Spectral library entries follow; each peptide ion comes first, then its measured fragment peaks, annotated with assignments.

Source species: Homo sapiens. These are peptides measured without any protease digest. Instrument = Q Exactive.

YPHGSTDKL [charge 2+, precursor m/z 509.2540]
(757.386,100) y7; (498.193,34); (854.434,32) y8; (998.550,29); (644.297,26); (1017.519,21)
(620.325,20) y6; (739.372,18) y7-H2O; (836.425,15) y8-H2O; (626.288,13); (129.095,12); (767.362,11)
(136.076,10) imm. Y; (886.401,10) b8; (904.419,10); (758.290,10); (608.279,9); (1000.515,9)
(260.197,8) y2; (499.279,8); (398.182,8) b3; (740.355,7) y7-NH3; (226.119,7); (233.128,7) a2
(787.452,7); (132.102,7) y1; (261.123,6) b2; (595.246,6) int PHGSTD; (235.119,5) int PH; (868.409,5)
(740.288,5); (866.453,5); (721.363,5); (380.167,5) b3-H2O; (602.312,4) y6-H2O; (884.469,4)
(195.088,4) int HG; (705.334,4); (480.180,4); (934.586,4); (759.304,4); (201.123,4)
(659.356,3); (927.410,3); (779.419,3); (563.303,3) y5; (244.129,3) int DK; (476.813,3)
(383.166,2) int HGST; (503.255,2); (723.349,2); (491.734,2); (365.155,2); (219.134,2)
(491.247,2); (490.775,2); (362.174,2); (452.248,2); (356.191,2); (625.274,2) b6-H2O
(495.305,2); (577.237,2); (243.169,2) y2-NH3; (282.118,2) int HGS; (515.222,1); (327.165,1)
(361.136,1) int GSTD; (313.648,1); (502.252,1); (229.155,1); (147.113,1); (209.092,1)
(138.066,1); (542.234,1) b5; (754.448,1); (584.304,1); (507.241,1); (643.282,1) b6
(848.446,1); (390.717,1); (758.408,1); (797.427,1); (183.113,1)
Match probability: 99%

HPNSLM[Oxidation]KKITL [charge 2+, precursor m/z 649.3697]
(1297.710,100); (1279.720,48); (1095.557,46); (1215.721,33); (966.511,31); (1160.685,30) y10
(1233.730,29); (1065.607,29) b9; (1077.546,28); (1047.574,22) b9-H2O; (235.119,20) b2; (952.490,19) b8
(1166.641,14) b10; (877.442,11); (1148.632,11) b10-H2O; (1001.585,10) b9-CH4SO; (1261.709,9); (1029.577,8)
(928.532,8); (1096.545,8); (129.102,7); (1102.648,7); (964.470,7); (233.149,7) y2
(331.151,7) b3-H2O; (934.494,6) b8-H2O; (138.055,6); (204.086,5); (983.584,5); (234.135,5)
(1063.630,5) y9; (864.540,5); (425.225,5); (831.435,5); (548.857,5); (549.343,4)
(806.391,4) b7-H2O; (643.315,3); (168.066,3); (831.478,3); (871.454,3); (815.451,3)
(599.865,3); (610.964,3); (519.303,3); (824.417,3) b7; (186.077,3); (616.844,3)
(592.833,3); (126.055,3); (474.330,2) y4; (132.102,2) y1; (473.732,2); (1064.618,2)
(542.823,2); (491.743,2); (572.331,2) y10-NH3++; (949.574,2) y8; (611.298,2); (215.139,2) y2-H2O
(870.496,2); (494.719,2); (322.166,2); (474.758,2); (483.297,2); (1047.604,2)
(851.912,2); (219.134,2); (490.097,2); (678.305,2) b6-H2O; (950.601,2); (374.698,2)
(430.219,2); (435.752,2); (724.387,2); (991.569,2); (632.348,2); (383.205,1)
(313.158,1); (444.757,1); (535.277,1); (552.811,1); (492.797,1); (144.066,1)
(308.168,1); (169.097,1); (418.218,1); (199.108,1); (212.102,1); (360.703,1)
(263.107,1); (138.066,1)
Match probability: 99%

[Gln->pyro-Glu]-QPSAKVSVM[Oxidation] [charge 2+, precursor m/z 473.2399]
(166.053,100) y1; (881.474,95); (831.452,32); (129.102,25); (120.079,23); (594.329,22) b6
(132.102,22); (209.092,21) b2; (663.344,19) b7-H2O; (681.349,19) b7; (737.380,15) y7; (579.323,13) y5
(265.122,13) y2; (181.097,13) a2; (576.314,12) b6-H2O; (650.363,12) y6; (780.425,11) b8; (367.161,11) b4
(744.373,11); (762.418,11) b8-H2O; (572.341,10); (815.406,10); (219.134,10); (149.026,9)
(229.154,9); (203.139,9); (432.238,9); (296.124,8) b3; (414.272,8) int KVSV; (386.240,8) int SAKV
(734.406,8); (673.390,7) y7-CH4SO; (201.123,7) y2-CH4SO; (682.363,7); (337.197,7); (752.419,6)
(183.149,6); (451.225,6) y4; (384.188,6); (566.333,6) a6; (268.129,5) a3; (255.147,5)
(349.153,5) b4-H2O; (393.208,5); (804.873,5); (813.420,5); (532.199,5); (157.097,4) int PS-CO
(287.175,4); (489.928,4); (468.804,4); (378.927,4); (438.243,4); (380.183,4)
(226.118,4); (185.092,4) int PS; (680.383,4); (629.330,4); (278.113,4) b3-H2O; (359.303,3)
(131.082,3); (226.157,3); (181.113,3); (173.128,3); (169.097,3); (131.743,2)
Match probability: 99%

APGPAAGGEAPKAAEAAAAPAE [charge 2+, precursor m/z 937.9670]
(1856.835,100); (316.150,92) y3; (1559.782,86) b19; (1559.761,49); (1417.689,36) b17; (646.304,36)
(1488.738,34) b18; (781.415,28); (779.366,27) b10; (974.419,27); (929.915,25); (1115.690,25)
(992.429,24); (1638.714,23); (387.186,20) y4; (169.097,20) b2; (1561.767,18); (1745.776,17)
(1431.851,15); (1443.729,15); (744.869,14) b18++; (1743.761,14); (759.414,14); (758.398,14)
(1725.730,13); (1391.679,12); (893.424,11); (1113.671,11); (920.412,11); (745.379,11)
(1004.517,11) b12; (141.102,10) a2; (710.377,10); (708.334,10) b9; (1389.718,10) a17; (1146.596,9) b14
(893.896,8); (1118.626,8); (1095.544,8); (1166.560,7); (894.415,7); (465.246,6) b6
(1689.731,6); (976.414,6); (864.388,6); (639.347,6); (1075.542,6) b13; (394.209,6) b5
(852.460,6); (902.397,6); (919.922,5); (1054.618,5); (687.348,5); (428.178,5)
(1346.681,5) b16; (1418.717,5); (771.374,5); (822.363,5); (1131.671,5); (849.372,5)
(343.162,5) int AAEA; (219.098,5) y2; (1531.770,5); (1117.686,5); (638.316,5) b15++; (730.876,5)
(673.838,5) b16++; (568.308,4) int PKAAEA; (1275.627,4) b15; (414.196,4); (1410.681,4) y16; (744.385,4)
(129.102,4); (1055.644,4); (762.342,4); (1096.562,4) y12; (629.312,4) b15-H2O++; (696.357,4)
(876.401,4); (1024.505,4); (138.054,4); (557.342,4); (928.922,4); (551.245,4)
(771.886,4) b19-NH3++; (734.228,3); (761.382,3); (756.353,3); (631.349,3); (744.748,3)
(467.227,3); (573.794,3) b14++; (637.289,3); (628.299,3); (666.343,3); (735.877,3) b18-H2O++
(533.227,3); (515.210,3); (522.266,3) b7; (340.194,3)
Match probability: 99%

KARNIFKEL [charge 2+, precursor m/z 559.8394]
(1118.666,100) precursor; (858.532,73) b7; (987.578,72) b8; (969.562,51) b8-H2O; (1055.574,44); (730.435,40) b6
(1119.561,23); (1038.548,20); (1005.595,20); (1102.535,19); (243.134,17) y2-H2O; (129.102,15)
(702.440,14) a6; (1100.665,12); (959.579,10) a8; (747.463,9); (583.368,7) b5; (389.239,7) y3
(713.410,7) b6-NH3; (841.505,6) b7-NH3; (952.540,5); (1072.665,5); (954.525,4); (855.494,4)
(990.568,4) y8; (555.373,4) a5; (942.554,4); (972.537,3); (1084.521,3); (551.338,3)
(197.128,3); (276.172,3) int FK; (937.504,3); (685.414,2); (470.286,2) b4; (566.340,2) b5-NH3
(842.490,2); (261.143,2) y2; (240.134,2); (536.309,2) y4; (485.784,1); (132.102,1) y1
(926.537,1); (356.241,1) b3; (166.053,1); (919.538,1) y7; (823.492,1)
Match probability: 99%